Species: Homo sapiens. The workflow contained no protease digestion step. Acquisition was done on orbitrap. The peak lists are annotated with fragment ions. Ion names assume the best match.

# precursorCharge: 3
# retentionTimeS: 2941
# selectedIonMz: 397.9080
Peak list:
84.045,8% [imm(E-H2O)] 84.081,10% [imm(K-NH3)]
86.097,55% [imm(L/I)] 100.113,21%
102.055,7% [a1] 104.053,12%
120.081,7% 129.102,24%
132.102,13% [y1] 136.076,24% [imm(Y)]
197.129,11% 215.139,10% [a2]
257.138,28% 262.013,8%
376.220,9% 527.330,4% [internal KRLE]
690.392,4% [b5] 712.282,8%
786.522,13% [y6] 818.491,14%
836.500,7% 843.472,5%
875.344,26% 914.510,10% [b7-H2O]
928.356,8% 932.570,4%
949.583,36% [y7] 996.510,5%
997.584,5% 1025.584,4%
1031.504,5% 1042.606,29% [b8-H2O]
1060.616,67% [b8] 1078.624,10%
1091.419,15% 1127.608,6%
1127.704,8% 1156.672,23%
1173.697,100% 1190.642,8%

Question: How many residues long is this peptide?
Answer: It contains 9 residues.

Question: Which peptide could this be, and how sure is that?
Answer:
* ELYKRLEKL, probability 98%

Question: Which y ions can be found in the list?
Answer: y1, y6 and y7.

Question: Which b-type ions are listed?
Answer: b5 and b8.

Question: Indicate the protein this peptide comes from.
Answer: Eukaryotic translation initiation factor 4 gamma 3 (EIF4G3, O43432), residues 1425 to 1433.

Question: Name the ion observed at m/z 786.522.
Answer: m/z 786.522: y6, the last 6 residues (KRLEKL), charge 1+.